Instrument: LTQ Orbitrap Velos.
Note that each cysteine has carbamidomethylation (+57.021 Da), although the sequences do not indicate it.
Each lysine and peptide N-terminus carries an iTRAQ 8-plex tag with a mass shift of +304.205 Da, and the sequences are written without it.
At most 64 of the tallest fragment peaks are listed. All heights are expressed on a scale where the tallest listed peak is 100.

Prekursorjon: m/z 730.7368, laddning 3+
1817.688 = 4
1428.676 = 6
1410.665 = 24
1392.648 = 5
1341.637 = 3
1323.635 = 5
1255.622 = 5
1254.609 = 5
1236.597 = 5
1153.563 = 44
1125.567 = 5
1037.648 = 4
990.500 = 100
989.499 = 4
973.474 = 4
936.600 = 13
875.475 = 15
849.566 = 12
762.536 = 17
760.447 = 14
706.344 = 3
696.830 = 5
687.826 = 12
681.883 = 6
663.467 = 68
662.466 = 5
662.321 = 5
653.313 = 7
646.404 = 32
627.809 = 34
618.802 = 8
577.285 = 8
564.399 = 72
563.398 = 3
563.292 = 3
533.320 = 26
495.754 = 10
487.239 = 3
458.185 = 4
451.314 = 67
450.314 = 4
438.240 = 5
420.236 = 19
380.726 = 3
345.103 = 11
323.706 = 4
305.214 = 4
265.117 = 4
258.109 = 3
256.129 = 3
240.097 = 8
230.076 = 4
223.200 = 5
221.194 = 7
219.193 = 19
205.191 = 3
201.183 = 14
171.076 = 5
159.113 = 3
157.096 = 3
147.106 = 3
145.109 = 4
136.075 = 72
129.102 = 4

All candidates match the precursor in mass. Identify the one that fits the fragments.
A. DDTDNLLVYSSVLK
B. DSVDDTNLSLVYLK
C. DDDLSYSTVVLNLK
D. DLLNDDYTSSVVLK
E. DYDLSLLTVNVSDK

The answer is DLLNDDYTSSVVLK, option D.

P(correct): 99%
Assignments: {"136.075": "imm. Y", "230.076": "int. ND", "265.117": "int. YT", "305.214": "whole tag", "345.103": "int. NDD", "420.236": "b1+", "451.314": "y1+", "458.185": "int. LNDD", "533.320": "b2+", "564.399": "y2+", "646.404": "b3+", "663.467": "y3+", "760.447": "b4+", "762.536": "y4+", "849.566": "y5+", "875.475": "b5+", "936.600": "y6+", "973.474": "b6-NH3+", "990.500": "b6+", "1037.648": "y7+", "1125.567": "a7+", "1153.563": "b7+", "1236.597": "b8-H2O+", "1254.609": "b8+", "1255.622": "b8+ isotope", "1323.635": "b9-H2O+", "1341.637": "b9+", "1410.665": "b10-H2O+", "1428.676": "b10+"}